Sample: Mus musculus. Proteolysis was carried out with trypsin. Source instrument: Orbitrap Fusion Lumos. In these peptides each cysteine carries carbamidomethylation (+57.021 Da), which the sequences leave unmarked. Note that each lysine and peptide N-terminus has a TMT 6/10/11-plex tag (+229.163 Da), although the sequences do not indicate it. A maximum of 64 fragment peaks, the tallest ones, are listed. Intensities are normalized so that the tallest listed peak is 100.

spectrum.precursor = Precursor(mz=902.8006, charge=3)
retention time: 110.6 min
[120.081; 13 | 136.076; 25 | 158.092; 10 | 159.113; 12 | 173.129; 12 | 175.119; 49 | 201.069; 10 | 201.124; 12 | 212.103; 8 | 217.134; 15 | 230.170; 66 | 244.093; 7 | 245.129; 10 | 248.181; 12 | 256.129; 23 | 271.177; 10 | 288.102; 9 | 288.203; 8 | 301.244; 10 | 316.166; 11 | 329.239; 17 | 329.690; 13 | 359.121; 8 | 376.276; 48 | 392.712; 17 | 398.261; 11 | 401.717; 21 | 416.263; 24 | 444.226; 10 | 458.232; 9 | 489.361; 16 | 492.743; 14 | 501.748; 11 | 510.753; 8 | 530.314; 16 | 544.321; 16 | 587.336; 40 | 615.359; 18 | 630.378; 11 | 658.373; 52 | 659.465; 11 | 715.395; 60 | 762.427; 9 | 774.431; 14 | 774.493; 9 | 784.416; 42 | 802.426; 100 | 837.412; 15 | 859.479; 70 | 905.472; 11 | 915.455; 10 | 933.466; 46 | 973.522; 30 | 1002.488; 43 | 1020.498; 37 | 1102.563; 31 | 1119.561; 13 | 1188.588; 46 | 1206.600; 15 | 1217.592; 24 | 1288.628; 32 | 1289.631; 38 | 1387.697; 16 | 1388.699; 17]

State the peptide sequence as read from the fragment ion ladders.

For the precursor at m/z 902.8006 in charge state 3+, the neutral mass is 2705.380 Da.

y series from the C-terminal end, starting value H2O + H+ (19.018):
y1 175.119: +156.101 = R
y2 288.203: +113.084 = L/I
y ion 544.321: +256.118 = tentatively Q + Q
y ion 615.359: +71.038 = A
y ion 762.427: +147.068 = F
y ion 859.479: +97.052 = P
y ion 973.522: +114.043 = N
y ion 1102.563: +129.041 = E
y ion 1217.592: +115.029 = D
y ion 1288.628: +71.036 = A
y ion 1387.697: +99.069 = V
Gap from the last y ion to MH+: 1318.69 = residues not identified by this step

Series: b; read from: N-terminus; start: a proton (1.007):
b1 329.239: +328.232 = V with the terminal +229.16
b3 530.314: +201.075 = perhaps N + S (order unknown)
b4 587.336: +57.022 = G
b5 658.373: +71.037 = A
b6 715.395: +57.022 = G
b7 802.426: +87.031 = S
b8 933.466: +131.040 = M
b9 1020.498: +87.032 = S
b10 1119.561: +99.063 = V
b11 1206.600: +87.039 = S

Given the precursor mass, the b ion at 1206.600 and the y ion at 1387.697 break bonds that are 113.10 apart: L/I

Partial sequence: V<gap 201.075>GAGSMSVSLVADENPFA<gap 256.118>LR. Read L as L or I.

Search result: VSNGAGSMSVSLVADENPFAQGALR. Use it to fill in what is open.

201.075 Da is SN, whose residues add up to 201.075.
256.118 Da is QGA, whose residues add up to 256.117.
Its calculated mass is 2705.365 Da, and the precursor gives 2705.380.

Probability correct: 0.99
Ions assigned: imm(F) = 120.08 | y1-NH3 = 158.09 | internal SL-CO = 173.13 | y1 = 175.12 | internal SL = 201.12 | internal NP = 212.10 | internal PF-CO = 217.13 | intact tag = 230.17 | internal EN = 244.09 | internal PF = 245.13 | y2-NH3 = 271.18 | y2 = 288.20 | a1 = 301.24 | internal PFA = 316.17 | b1 = 329.24 | internal DEN = 359.12 | b2-H2O = 398.26 | internal PFAQ = 444.23 | b3 = 530.31 | y5 = 544.32 | b4 = 587.34 | y6 = 615.36 | a5 = 630.38 | b5 = 658.37 | b6 = 715.40 | y7 = 762.43 | a7 = 774.43 | b7-H2O = 784.42 | b7 = 802.43 | y8 = 859.48 | a8 = 905.47 | b8-H2O = 915.46 | b8 = 933.47 | y9 = 973.52 | b9-H2O = 1002.49 | b9 = 1020.50 | y10 = 1102.56 | b10 = 1119.56 | b11-H2O = 1188.59 | b11 = 1206.60 | y11 = 1217.59 | y12 = 1288.63 | y12 iso1 = 1289.63 | y13 = 1387.70 | y13 iso1 = 1388.70